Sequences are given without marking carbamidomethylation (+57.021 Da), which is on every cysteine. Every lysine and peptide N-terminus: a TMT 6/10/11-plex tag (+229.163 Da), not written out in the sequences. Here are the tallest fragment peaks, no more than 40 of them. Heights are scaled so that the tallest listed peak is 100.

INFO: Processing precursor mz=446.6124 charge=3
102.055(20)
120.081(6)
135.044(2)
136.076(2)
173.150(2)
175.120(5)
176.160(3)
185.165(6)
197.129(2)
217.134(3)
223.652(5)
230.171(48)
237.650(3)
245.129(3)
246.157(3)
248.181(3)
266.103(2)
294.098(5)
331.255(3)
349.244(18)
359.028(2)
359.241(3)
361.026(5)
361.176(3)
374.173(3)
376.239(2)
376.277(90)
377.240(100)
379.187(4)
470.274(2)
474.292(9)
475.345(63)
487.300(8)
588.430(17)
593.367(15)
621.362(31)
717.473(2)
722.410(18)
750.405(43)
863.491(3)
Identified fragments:
376.277	y1
475.345	y2
588.430	y3
717.473	y4
359.241	y4(2+)
377.240	b1
474.292	b2
621.362	b3
750.405	b4
863.491	b5
349.244	a1
593.367	a3
722.410	a4
217.134	internal PF-CO
245.129	internal PF
374.173	internal PFE
102.055	Imm-E
120.081	Imm-F
230.171	tag ion
Candidate sequences:
1. FPFELVK	possible, 60%
2. FPFEIVK	unlikely, 35%
The sequence fits with Ile and with Leu.

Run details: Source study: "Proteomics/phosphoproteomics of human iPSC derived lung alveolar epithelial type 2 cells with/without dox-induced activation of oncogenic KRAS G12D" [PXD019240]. Material from Homo sapiens was analysed. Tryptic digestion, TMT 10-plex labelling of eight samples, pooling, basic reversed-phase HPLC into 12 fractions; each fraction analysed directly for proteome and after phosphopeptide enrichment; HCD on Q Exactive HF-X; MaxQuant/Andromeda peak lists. Sample conditions: strain: iPSC line with NKX2-1 GFP and SFTPC tdTomato reporters; material: iPSC-derived alveolar epithelial type 2 cells; genotype: doxycycline-inducible KRAS G12D in AAVS1; extract: whole proteome; tmt mix: doxycycline vs vehicle. The digesting enzyme was trypsin. The experiment used Q Exactive HF-X as its mass spectrometer. The software merged each recognised isotope cluster into one peak at charge 1.